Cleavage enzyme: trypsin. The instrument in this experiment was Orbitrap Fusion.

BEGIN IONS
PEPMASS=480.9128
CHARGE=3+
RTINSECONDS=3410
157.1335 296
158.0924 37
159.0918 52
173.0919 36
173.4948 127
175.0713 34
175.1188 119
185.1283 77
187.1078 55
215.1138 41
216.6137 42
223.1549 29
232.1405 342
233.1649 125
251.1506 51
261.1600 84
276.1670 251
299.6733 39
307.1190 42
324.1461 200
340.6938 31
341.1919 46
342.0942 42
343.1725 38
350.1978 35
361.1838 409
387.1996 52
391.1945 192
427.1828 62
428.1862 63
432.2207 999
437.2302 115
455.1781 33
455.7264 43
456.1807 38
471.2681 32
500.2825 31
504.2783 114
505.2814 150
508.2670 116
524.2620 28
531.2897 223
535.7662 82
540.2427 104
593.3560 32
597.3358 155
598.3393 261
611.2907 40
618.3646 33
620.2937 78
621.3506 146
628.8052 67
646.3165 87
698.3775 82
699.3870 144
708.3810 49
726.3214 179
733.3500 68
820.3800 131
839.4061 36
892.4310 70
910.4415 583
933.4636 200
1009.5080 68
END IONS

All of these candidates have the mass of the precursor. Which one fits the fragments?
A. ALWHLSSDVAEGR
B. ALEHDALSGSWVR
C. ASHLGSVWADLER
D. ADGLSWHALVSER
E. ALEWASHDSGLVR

Best fit: A

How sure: 99%
Ion assignments:
175.1188: y1
232.1405: y2
361.1838: y3
432.2207: y4
216.6137: y4++
531.2897: y5
646.3165: y6
733.3500: y7
820.3800: y8
933.4636: y9
535.7662: y10++
628.8052: y11++
185.1283: b2
508.2670: b4
621.3506: b5
708.3810: b6
910.4415: b8
455.7264: b8++
1009.5080: b9
158.0924: y1-NH3
215.1138: y2-NH3
343.1725: y3-H2O
620.2937: y11-NH3++
892.4310: b8-H2O
157.1335: a2
593.3560: a5
175.0713: int(SS)
223.1549: int(HL-CO)
251.1506: int(HL)
324.1461: int(WH)
437.2302: int(LWH)
524.2620: int(WHLS)
159.0918: Imm-W